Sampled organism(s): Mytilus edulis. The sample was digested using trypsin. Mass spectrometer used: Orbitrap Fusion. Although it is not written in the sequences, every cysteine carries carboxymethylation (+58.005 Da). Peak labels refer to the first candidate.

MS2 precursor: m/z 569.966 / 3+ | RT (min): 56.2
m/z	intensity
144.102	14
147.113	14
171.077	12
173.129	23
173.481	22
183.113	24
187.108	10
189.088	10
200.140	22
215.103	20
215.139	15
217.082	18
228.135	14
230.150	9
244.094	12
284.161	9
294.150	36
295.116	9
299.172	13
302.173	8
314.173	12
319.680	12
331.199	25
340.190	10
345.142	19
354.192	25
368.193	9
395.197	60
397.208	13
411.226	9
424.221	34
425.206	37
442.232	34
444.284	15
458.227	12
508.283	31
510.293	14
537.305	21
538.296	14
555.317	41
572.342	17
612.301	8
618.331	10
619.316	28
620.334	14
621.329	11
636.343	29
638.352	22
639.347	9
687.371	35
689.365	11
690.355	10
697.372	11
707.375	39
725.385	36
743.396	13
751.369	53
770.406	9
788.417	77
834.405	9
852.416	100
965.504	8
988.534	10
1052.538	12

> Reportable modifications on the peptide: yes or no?
Yes (methylation on E4 and oxidation on M14).

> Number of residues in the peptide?
Residues: 15.

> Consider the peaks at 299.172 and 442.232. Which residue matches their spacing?
Observed 143.060, residue mass 143.058, matched to glutamate (E) with methylation.

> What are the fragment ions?
147.113: y1+
294.150: y2+
395.197: y3+
508.283: y4+
636.343: y5+
751.369: y6+
852.416: y7+
965.504: y8+
1052.538: y9+
228.135: b2+
299.172: b3+
442.232: b4+
555.317: b5+
743.396: b7+
230.150: y2-CH4SO+
331.199: y3-CH4SO+
444.284: y4-CH4SO+
572.342: y5-CH4SO+
618.331: y5-H2O+
619.316: y5-NH3+
687.371: y6-CH4SO+
788.417: y7-CH4SO+
834.405: y7-H2O+
988.534: y9-CH4SO+
424.221: b4-H2O+
425.206: b4-NH3+
537.305: b5-H2O+
638.352: b6-H2O+
725.385: b7-H2O+
200.140: a2+
171.077: int. TS-H2O
187.108: int. AE(me)-CO
189.088: int. TS
215.103: int. AE(me)
215.139: int. LT
217.082: int. TD
244.094: int. DQ
284.161: int. LTS-H2O
302.173: int. LTS
314.173: int. VAE(me)
345.142: int. TDQ
458.227: int. ITDQ

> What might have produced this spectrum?
QVAE(me)LTSITDQLTM(ox)K
Conf.: 90%

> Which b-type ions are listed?
b2, b3, b4, b5 and b7.

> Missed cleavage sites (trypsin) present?
Zero.

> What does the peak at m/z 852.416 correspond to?
The ion at m/z 852.416 is y7+, corresponding to the last 7 residues (TDQLTMK), charge 1+.

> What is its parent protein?
Paramyosin (MEDL_24660, A0A8S3RM96), residues 787 to 801.